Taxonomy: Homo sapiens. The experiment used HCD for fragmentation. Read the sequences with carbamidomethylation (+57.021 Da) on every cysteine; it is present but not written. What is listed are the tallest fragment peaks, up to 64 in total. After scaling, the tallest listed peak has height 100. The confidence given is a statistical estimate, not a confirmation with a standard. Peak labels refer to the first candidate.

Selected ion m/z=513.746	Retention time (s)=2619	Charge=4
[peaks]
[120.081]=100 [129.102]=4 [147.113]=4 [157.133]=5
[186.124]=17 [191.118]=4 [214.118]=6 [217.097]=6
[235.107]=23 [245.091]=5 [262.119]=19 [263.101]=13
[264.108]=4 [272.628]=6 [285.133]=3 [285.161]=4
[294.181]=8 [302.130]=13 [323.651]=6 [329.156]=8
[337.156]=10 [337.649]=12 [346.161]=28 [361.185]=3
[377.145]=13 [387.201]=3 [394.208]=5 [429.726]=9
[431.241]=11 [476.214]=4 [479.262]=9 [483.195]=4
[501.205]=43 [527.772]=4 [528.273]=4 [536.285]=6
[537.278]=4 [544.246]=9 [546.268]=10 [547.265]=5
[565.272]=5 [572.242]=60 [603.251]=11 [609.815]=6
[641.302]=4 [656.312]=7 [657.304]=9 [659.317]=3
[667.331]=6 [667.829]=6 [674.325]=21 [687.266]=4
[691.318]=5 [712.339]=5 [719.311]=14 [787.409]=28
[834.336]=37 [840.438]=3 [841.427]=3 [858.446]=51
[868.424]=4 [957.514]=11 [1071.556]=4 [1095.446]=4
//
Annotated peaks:
mz,ion
147.11,y1 +K
294.18,y2 +F
431.24,y3 +H
546.27,y4 +D
674.33,y5 +Q
787.41,y6 +L
394.21,y6++
858.45,y7 +A
429.73,y7++
957.51,y8 +V
479.26,y8++
1071.56,y9 +N
536.29,y9++
609.82,y10++ +F
667.33,y11++ +D
329.16,b3 +GDR
501.21,b5 +GD
572.24,b6 +A
719.31,b7 +F
834.34,b8 +D
1095.45,b10 +FN
129.10,y1-H2O
656.31,y5-H2O
657.30,y5-NH3
840.44,y7-H2O
841.43,y7-NH3
527.77,y9-NH3++
483.20,b5-H2O
544.25,a6
691.32,a7
186.12,int NV-CO
214.12,int NV
235.11,int FD-CO
262.12,int FN
263.10,int FD
285.13,int HF
361.19,int FNV
377.15,int DFN
476.21,int DFNV
120.08,imm F
528.27,y9-NH3++ isotope
667.83,y11++ isotope
Peptide call: GDRGDAFDFNVALQDHFK, 99%
Mods: none
Chemical formula: C91H130N26O29
Calculated monoisotopic mass: 2050.9497 Da
Backbone bonds with an ion: 14 of 17
Protein match: Adaptin ear-binding coat-associated protein 2 (NECAP2, Q9NVZ3)
Taxon: Homo sapiens
Measured neutral mass: 2050.955 Da
Residues the ladder does not order: G1-R3, G4-D5